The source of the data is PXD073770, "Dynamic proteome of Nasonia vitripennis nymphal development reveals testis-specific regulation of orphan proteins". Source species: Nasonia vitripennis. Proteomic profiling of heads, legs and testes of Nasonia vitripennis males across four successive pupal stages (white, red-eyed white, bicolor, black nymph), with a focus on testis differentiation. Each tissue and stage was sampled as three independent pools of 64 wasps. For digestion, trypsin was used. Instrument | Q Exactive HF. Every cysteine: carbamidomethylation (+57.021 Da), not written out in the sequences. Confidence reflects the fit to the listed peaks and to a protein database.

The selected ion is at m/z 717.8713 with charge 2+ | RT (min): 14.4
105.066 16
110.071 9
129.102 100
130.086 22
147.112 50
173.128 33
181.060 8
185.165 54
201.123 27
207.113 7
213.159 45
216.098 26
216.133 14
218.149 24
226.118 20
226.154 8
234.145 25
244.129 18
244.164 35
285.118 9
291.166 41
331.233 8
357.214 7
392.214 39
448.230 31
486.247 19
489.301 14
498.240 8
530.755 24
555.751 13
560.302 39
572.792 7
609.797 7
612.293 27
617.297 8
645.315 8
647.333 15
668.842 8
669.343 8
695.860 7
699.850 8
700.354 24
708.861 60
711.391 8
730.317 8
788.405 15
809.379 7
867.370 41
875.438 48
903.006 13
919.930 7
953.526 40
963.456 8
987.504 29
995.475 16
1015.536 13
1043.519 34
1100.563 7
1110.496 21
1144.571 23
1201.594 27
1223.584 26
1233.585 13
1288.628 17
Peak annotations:
y1-H2O 129.102
prec-H2O^2 708.861
y1 147.112
b9 875.438
y3 291.166
y4 392.214
y6 560.302
b11 1043.519
b4 448.230
y11 987.504
b13 1201.594
y2 234.145
b12 1144.571
y1-NH3 130.086
internal TAA-H2O 226.118
internal TAA 244.129
b14 1288.628
b8 788.405
y7 647.333
y2-H2O 216.133
a11 1015.536
b12^2 572.792
a2 207.113
Call: YAGRPTAASPATGSK
Probability: 0.99
Mods: none
Theoretical neutral mass: 1433.7263 Da
Mass error: +1.2 ppm
Intensity explained: 49%
Cleavages seen: 7 of 14
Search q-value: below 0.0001
Precursor neutral mass: 1433.728 Da
Order taken from the database: Y1-R4, P5-A8, P10-A11